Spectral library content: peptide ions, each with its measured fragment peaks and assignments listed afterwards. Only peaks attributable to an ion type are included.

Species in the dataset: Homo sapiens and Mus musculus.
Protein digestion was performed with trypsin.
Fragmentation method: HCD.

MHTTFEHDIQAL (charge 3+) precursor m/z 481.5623
110.071 32 immonium H
120.081 30 immonium F
132.102 100 y(1)
203.139 28 y(2)
241.111 14 a(2)
269.106 86 b(2)
370.154 9 b(3)
442.689 9 b(7)(2+)
491.197 43 b(8)-H2O(2+)
500.202 100 b(8)(2+)
547.737 9 b(9)-H2O(2+)
556.745 31 b(9)(2+)
620.773 17 b(10)(2+)
747.310 10 b(6)
999.397 16 b(8)
1112.480 9 b(9)
Match confidence: secure